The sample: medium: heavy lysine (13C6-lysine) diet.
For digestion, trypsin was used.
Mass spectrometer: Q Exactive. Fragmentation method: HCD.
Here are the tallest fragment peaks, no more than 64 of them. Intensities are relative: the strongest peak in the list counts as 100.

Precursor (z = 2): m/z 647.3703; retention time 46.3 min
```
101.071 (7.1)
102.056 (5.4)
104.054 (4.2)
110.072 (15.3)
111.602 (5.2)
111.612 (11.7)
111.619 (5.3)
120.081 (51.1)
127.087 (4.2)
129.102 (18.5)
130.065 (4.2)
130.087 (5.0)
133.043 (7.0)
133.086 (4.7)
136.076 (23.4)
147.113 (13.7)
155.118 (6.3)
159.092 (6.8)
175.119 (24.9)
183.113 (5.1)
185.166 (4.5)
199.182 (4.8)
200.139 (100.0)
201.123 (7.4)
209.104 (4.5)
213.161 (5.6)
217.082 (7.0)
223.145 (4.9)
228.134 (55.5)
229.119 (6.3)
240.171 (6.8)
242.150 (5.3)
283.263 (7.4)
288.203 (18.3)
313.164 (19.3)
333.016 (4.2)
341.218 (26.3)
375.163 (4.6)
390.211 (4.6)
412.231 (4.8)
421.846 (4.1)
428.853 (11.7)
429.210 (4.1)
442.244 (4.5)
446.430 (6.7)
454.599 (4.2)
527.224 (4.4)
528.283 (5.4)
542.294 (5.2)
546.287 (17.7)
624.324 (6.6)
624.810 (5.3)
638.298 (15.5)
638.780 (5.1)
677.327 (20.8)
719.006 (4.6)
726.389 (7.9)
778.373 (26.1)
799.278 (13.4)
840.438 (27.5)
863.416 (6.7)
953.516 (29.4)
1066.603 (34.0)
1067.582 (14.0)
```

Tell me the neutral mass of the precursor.
The neutral mass is 1292.726 Da, from (m/z − 1.00728) × 2.

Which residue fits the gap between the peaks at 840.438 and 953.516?
The spacing comes out at 113.078. That corresponds to leucine or isoleucine (L/I), residue mass 113.084.

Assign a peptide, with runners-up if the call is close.
NILINSNLVC[Carbamidomethyl]K[Label:13C(6)]
Estimated confidence: 99%

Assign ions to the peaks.
C(cam) immonium 133.043
a2 200.139
b2 228.134
y2 313.164
b3 341.218
y3 412.231
internal INSN 429.210
y6 726.389
y7 840.438
y8 953.516
y9 1066.603